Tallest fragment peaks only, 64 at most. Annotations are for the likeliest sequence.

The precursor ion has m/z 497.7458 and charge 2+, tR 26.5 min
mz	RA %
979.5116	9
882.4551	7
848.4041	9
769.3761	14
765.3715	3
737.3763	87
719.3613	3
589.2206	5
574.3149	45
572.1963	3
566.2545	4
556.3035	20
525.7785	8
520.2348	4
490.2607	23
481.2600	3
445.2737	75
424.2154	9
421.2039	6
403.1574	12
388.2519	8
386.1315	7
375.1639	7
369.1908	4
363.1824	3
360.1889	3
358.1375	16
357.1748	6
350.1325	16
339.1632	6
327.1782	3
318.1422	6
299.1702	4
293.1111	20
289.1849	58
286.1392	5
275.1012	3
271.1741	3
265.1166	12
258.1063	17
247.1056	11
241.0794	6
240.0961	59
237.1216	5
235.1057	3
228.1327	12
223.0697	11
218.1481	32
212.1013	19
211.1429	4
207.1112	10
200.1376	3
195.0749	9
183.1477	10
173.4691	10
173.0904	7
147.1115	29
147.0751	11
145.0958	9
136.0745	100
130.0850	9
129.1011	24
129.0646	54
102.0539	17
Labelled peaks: imm. Y (136.07), y7 (737.38), y5 (445.27), b2-H2O (240.10), y3 (289.18), y6 (574.31), y2 (218.15), y1 (147.11), y1-H2O (129.10), internal YE (293.11), y6-H2O (556.30), b2 (258.11), a1 (102.05), internal YEG (350.13), b3-H2O (403.16), internal YE-CO (265.12), internal GVA (228.13), y1-NH3 (130.09), y8-NH3 (848.40), y8-H2O 2+ (424.22), y4 (388.25), internal EGVA (357.17), b2-NH3 (241.08), internal EGV (286.14), b5-H2O (589.22), internal GVAA (299.17), y7 2+ (369.19), y2-H2O (200.14), y3-H2O (271.17), internal YE-H2O (275.10), y7-H2O (719.36), y7-H2O 2+ (360.19)
Assignment: EQYEGVAAK (99%)
PTMs: none | Calculated monoisotopic mass: 993.4767 Da | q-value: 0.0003

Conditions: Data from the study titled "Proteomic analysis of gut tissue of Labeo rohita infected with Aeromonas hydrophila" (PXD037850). The origin of the sample is Labeo rohita. Recorded for this sample: material: intestine tissue; treatment: vehicle (PBS injection); time: 48 hours post infection. Cleavage enzyme: trypsin. Precursors were fragmented using HCD; instrument: Orbitrap Fusion.